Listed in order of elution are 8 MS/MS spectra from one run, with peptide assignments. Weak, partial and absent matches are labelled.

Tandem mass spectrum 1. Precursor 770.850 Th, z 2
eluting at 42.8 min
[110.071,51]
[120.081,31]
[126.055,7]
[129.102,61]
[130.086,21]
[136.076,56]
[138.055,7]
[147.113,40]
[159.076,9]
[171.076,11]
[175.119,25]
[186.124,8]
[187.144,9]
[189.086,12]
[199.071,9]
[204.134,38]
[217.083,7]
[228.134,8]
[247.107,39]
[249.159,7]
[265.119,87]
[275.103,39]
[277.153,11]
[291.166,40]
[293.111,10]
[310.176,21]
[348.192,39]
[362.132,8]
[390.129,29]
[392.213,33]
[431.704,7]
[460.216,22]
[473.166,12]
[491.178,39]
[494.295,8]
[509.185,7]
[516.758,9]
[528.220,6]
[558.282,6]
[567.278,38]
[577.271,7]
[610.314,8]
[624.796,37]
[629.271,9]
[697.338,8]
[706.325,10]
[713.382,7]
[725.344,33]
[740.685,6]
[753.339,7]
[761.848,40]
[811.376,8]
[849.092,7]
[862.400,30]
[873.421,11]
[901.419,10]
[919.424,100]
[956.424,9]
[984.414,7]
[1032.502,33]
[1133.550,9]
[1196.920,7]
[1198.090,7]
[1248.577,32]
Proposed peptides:
- EYDTLGHS(fo)AFTSGK (high, 85%)
- anything else (very low, 15%)
Stretches of unproven order: A9-F10
Interpreted peaks:
  147.11 y1
  204.13 y2
  291.17 y3
  392.21 y4
  610.31 y6
  725.34 y7
  862.40 y8
  431.70 y8++
  919.42 y9
  460.22 y9++
  1032.50 y10
  516.76 y10++
  1133.55 y11
  567.28 y11++
  1248.58 y12
  624.80 y12++
  706.33 y13++
  293.11 b2
  509.19 b4
  129.10 y1-H2O
  130.09 y1-NH3
  186.12 y2-H2O
  901.42 y9-H2O
  558.28 y11-H2O++
  275.10 b2-H2O
  390.13 b3-H2O
  491.18 b4-H2O
  984.41 b9-H2O
  265.12 a2
  761.85 p-H2O++
  171.08 internal TS-H2O
  189.09 internal TS
  199.07 internal DT-H2O
  217.08 internal DT
  110.07 Imm-H
  120.08 Imm-F
  136.08 Imm-Y

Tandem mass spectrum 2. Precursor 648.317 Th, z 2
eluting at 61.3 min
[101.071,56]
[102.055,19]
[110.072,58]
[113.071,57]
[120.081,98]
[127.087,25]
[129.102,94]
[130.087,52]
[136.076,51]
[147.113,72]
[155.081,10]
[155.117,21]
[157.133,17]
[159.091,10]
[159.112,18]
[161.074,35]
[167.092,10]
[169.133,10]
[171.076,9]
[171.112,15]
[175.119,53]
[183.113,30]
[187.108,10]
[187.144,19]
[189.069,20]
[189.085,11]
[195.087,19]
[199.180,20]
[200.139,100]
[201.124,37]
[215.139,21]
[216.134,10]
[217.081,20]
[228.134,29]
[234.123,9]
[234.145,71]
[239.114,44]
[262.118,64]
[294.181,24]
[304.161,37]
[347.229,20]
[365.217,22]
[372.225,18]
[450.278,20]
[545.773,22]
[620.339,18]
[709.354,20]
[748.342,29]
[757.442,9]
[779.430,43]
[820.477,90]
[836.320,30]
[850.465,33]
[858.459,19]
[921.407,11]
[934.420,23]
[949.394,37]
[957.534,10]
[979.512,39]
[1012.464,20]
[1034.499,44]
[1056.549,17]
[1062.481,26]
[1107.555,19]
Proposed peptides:
- GMQEAPEAILSK + a sodium ion in place of a proton (+21.982 Da) (site open) (high, 90%)
Interpreted peaks:
  147.11 y1
  234.15 y2
  347.23 y3
  779.43 y7
  850.47 y8
  979.51 y9
  1107.56 y10
  189.07 b2
  836.32 b8
  949.39 b9
  1062.48 b10
  129.10 y1-H2O
  130.09 y1-NH3
  216.13 y2-H2O
  545.77 y10-NH3++
  161.07 a2
  921.41 a9
  1034.50 a10
  101.07 Imm-Q
  102.06 Imm-E

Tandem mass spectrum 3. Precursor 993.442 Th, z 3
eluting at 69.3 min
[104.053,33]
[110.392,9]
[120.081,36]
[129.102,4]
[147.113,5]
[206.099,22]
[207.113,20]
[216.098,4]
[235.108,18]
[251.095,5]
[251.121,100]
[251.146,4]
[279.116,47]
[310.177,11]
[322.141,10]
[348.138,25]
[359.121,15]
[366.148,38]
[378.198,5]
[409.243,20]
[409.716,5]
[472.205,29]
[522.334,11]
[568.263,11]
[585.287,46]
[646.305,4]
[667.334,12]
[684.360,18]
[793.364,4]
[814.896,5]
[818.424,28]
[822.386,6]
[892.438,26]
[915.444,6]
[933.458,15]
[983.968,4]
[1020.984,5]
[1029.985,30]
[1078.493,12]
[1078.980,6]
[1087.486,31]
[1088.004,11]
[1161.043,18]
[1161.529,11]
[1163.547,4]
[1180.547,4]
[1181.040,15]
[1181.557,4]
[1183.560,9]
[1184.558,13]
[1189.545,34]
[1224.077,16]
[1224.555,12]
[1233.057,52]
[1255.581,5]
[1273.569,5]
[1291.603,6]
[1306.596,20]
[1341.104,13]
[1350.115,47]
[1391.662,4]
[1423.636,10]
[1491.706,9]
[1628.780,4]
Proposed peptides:
- MFSFSGFDSTNQHTVQTEN(deam)RFHGSSK picked at isotope +1 (moderate, 65%)
- anything else (very low, 35%)
Interpreted peaks:
  147.11 y1
  378.20 y4
  818.42 y7
  409.72 y7++
  933.46 y8
  1163.55 y10
  1291.60 y11
  646.31 y11++
  1491.71 y13
  1628.78 y14
  814.90 y14++
  1029.99 y18++
  1087.49 y19++
  1161.04 y20++
  1189.55 y21++
  1233.06 y22++
  1306.60 y23++
  1350.12 y24++
  1423.64 y25++
  279.12 b2
  366.15 b3
  129.10 y1-H2O
  915.44 y8-H2O
  1020.98 y18-H2O++
  1078.49 y19-H2O++
  1078.98 y19-NH3++
  1180.55 y21-H2O++
  1181.04 y21-NH3++
  1224.56 y22-NH3++
  1341.10 y24-H2O++
  348.14 b3-H2O
  251.12 a2
  207.11 internal FS-CO
  216.10 internal TN
  235.11 internal FS
  322.14 internal SFS
  104.05 Imm-M
  120.08 Imm-F

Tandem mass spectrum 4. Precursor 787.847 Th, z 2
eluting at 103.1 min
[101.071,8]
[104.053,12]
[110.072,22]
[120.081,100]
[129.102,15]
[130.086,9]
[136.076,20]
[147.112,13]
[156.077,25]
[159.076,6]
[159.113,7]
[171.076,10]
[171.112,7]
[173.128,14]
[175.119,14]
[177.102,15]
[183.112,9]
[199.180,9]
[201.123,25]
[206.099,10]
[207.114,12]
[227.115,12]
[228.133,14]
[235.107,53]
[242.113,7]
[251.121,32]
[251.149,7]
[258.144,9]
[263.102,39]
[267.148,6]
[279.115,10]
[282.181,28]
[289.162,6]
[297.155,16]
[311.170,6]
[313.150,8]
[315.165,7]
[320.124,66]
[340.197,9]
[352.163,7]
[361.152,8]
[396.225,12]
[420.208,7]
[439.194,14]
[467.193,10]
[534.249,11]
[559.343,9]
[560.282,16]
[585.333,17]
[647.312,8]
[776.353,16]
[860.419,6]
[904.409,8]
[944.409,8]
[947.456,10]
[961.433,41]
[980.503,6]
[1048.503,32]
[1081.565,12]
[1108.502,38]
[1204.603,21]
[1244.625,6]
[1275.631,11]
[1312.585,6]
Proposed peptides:
- DFGFFGQNQNTGS(fo)K (low, 60%)
- DFGFFGQNQNT(fo)GSK (very low, 30%)
Interpreted peaks (top candidate):
  147.11 y1
  420.21 y4
  534.25 y5
  776.35 y7
  904.41 y8
  961.43 y9
  1108.50 y10
  1312.59 y12
  263.10 b2
  320.12 b3
  467.19 b4
  129.10 y1-H2O
  130.09 y1-NH3
  944.41 y9-NH3
  235.11 a2
  439.19 a4
  159.08 internal TG
  352.16 internal FGF
  101.07 Imm-Q
  120.08 Imm-F

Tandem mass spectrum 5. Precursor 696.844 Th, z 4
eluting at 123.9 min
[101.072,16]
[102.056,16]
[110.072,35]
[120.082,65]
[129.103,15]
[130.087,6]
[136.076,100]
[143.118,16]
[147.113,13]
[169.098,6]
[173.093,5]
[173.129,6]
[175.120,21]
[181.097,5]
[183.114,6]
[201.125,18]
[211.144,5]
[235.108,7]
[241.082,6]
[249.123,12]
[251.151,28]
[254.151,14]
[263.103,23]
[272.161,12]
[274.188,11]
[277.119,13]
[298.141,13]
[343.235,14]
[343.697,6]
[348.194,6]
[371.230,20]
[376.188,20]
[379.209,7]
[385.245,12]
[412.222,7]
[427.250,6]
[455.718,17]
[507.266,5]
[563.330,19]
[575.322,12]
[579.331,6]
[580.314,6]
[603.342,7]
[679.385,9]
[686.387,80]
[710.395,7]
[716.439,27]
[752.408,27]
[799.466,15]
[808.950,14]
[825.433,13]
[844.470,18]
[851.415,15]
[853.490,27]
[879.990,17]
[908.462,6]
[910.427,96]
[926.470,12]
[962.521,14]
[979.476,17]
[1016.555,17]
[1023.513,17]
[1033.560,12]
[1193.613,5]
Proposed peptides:
- LHQLAFDTYQEFEEAYIPK(cam)EQK (moderate, 70%)
- anything else (very low, 30%)
Interpreted peaks:
  147.11 y1
  686.39 y5
  343.70 y5++
  799.47 y6
  962.52 y7
  1033.56 y8
  251.15 b2
  379.21 b3
  563.33 b5
  710.40 b6
  825.43 b7
  926.47 b8
  129.10 y1-H2O
  130.09 y1-NH3
  1016.56 y8-NH3
  908.46 b8-H2O
  211.14 internal IP
  235.11 internal AY
  249.12 internal EF-CO
  263.10 internal FD
  277.12 internal EF
  348.19 internal AYI
  412.22 internal PK(cam)E
  101.07 Imm-Q
  102.06 Imm-E
  110.07 Imm-H
  120.08 Imm-F
  136.08 Imm-Y

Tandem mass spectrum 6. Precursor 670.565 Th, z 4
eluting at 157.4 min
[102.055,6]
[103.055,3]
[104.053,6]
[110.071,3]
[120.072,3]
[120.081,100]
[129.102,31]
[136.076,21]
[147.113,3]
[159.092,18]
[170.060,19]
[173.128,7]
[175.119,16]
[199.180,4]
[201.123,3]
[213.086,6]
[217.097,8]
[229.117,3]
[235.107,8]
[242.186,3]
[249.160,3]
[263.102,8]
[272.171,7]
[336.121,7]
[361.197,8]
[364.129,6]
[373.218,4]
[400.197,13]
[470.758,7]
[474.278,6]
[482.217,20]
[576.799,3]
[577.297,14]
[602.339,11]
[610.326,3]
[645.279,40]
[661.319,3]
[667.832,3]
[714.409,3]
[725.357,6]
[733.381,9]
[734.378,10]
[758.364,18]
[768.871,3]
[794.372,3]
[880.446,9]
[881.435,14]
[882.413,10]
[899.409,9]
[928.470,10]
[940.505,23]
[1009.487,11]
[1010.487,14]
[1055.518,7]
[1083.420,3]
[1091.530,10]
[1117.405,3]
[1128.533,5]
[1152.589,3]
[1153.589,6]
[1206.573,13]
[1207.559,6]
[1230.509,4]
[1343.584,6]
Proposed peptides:
- FDTNSHNDDALLKN(deam)YGLLYC(cam)FR picked at isotope +2 (high, 90%)
Stretches of unproven order: F1-D2, T3-A10, G16-L17, C20-F21
Interpreted peaks:
  175.12 y1
  482.22 y3
  645.28 y4
  758.36 y5
  928.47 y7
  1091.53 y8
  1206.57 y9
  667.83 y10++
  263.10 b2
  1117.41 b10
  1230.51 b11
  1343.58 b12
  235.11 a2
  242.19 internal LK
  336.12 internal N(deam)YG
  110.07 Imm-H
  120.08 Imm-F
  136.08 Imm-Y

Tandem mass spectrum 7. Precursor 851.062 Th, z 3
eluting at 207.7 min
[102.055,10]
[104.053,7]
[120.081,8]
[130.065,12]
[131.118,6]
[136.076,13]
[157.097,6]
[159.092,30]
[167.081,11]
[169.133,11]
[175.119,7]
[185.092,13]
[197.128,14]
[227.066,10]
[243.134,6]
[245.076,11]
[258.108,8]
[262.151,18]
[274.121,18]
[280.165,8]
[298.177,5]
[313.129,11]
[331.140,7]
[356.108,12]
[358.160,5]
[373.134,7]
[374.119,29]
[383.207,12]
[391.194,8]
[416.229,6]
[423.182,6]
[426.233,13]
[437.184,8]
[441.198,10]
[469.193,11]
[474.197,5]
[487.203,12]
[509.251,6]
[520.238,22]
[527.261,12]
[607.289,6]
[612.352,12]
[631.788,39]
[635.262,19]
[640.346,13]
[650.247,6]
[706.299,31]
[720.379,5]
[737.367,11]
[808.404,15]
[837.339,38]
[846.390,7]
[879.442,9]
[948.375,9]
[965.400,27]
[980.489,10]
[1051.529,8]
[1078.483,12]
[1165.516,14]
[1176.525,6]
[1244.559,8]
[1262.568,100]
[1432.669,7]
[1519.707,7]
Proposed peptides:
- EN(deam)EIYPVWSGLPSLQMADEESR (high, 95%)
Stretches of unproven order: E1-N2, Y5-V7
Interpreted peaks:
  175.12 y1
  262.15 y2
  391.19 y3
  520.24 y4
  635.26 y5
  706.30 y6
  837.34 y7
  965.40 y8
  1078.48 y9
  1165.52 y10
  1262.57 y11
  631.79 y11++
  1432.67 y13
  1519.71 y14
  245.08 b2
  374.12 b3
  487.20 b4
  846.39 b7
  1176.53 b10
  948.38 y8-NH3
  474.20 y8-H2O++
  1244.56 y11-H2O
  227.07 b2-H2O
  356.11 b3-H2O
  469.19 b4-H2O
  102.06 a1
  157.10 internal PS-CO
  167.08 internal PS-H2O
  169.13 internal PV-CO
  185.09 internal PS
  197.13 internal PV
  243.13 internal EI
  280.17 internal LPS-H2O
  298.18 internal LPS
  313.13 internal WSG-H2O
  331.14 internal WSG
  358.16 internal N(deam)EI
  383.21 internal PVW
  426.23 internal PSLQ
  527.26 internal PVWSG
  640.35 internal PVWSGL
  104.05 Imm-M
  136.08 Imm-Y
  159.09 Imm-W

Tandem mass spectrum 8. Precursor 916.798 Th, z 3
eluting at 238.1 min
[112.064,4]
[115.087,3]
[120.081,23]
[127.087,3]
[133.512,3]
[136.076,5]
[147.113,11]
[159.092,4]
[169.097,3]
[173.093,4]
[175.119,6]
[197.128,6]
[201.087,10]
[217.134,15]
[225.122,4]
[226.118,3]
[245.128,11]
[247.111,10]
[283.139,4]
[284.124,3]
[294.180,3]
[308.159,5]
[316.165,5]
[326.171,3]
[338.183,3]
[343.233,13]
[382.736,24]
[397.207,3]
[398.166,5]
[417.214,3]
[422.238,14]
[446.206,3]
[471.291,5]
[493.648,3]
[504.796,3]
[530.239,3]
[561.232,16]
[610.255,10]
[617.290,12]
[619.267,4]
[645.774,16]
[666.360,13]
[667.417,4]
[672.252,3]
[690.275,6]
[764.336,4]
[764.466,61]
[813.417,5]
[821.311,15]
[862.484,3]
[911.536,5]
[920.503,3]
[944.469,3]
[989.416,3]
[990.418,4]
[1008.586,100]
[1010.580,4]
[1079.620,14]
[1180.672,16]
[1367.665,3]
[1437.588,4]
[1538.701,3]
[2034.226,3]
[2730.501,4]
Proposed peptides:
- N(deam)GGPAYEM(ox)PAFTAELTAPFPPVGAPVK picked at isotope +2 (high, 90%)
Stretches of unproven order: N1-A5, M8-L15, P21-V22, G23-A24, P25-V26
Interpreted peaks:
  147.11 y1
  343.23 y3
  471.29 y5
  667.42 y7
  764.47 y8
  382.74 y8++
  911.54 y9
  1008.59 y10
  504.80 y10++
  1079.62 y11
  1180.67 y12
  398.17 b5
  561.23 b6
  690.28 b7
  169.10 internal PA
  173.09 internal TA
  197.13 internal PV
  201.09 internal AE
  217.13 internal PF-CO
  226.12 internal GPA
  245.13 internal PF
  283.14 internal GGPA
  294.18 internal PPV
  316.17 internal PAF
  417.21 internal PAFT
  422.24 internal PPVGA
  617.29 internal PAFTAE
  120.08 Imm-F
  136.08 Imm-Y

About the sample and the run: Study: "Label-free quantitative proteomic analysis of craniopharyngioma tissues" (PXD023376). Material from Homo sapiens was analysed. Label-free proteomic comparison of the two craniopharyngioma subtypes, adamantinomatous (ACP) and papillary (PCP), using frozen tumor tissue. Six ACP and six PCP tumors were each analysed by single-run LC-MS/MS to find subtype-associated protein changes. The sample: material: tumor tissue; clinical group: adamantinomatous craniopharyngioma. Digestion of the proteins employed trypsin. Which instrument and fragmentation? Q Exactive Plus and HCD.